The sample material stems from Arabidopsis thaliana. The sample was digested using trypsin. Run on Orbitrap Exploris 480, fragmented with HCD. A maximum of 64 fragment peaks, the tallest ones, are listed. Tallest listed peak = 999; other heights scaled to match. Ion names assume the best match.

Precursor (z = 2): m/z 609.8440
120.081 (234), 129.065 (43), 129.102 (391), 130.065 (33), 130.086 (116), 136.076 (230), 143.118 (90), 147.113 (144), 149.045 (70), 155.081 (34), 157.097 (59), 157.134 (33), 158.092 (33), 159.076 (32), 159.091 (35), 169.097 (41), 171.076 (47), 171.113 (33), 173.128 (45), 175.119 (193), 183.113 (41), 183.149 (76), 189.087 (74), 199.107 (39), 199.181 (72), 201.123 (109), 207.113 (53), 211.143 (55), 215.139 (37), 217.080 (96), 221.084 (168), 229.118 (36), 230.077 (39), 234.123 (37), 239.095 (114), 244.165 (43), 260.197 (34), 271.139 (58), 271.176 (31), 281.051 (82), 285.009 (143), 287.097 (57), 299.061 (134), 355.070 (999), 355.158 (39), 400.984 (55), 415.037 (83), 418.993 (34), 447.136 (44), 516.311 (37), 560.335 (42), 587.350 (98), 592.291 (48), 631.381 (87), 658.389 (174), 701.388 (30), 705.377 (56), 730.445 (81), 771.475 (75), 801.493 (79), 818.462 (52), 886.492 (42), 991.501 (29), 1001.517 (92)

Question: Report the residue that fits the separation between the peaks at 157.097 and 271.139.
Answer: It works out to 114.042, which fits asparagine (N) (residue mass 114.043).

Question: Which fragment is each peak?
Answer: 147.113 = y1, 260.197 = y2, 560.335 = y6, 631.381 = y7, 730.445 = y8, 801.493 = y9, 157.097 = b2, 271.139 = b3, 130.086 = y1-NH3, 129.102 = a2, 120.081 = imm. F

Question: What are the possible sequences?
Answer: GVNFAVAGATALK 0.99
Likely also present: TDDDLAAEVLR (2+), giving 175.119 = y1, 217.080 = b2, 447.136 = b4, 516.311 = y4, 587.350 = y5, 658.389 = y6, 771.475 = y7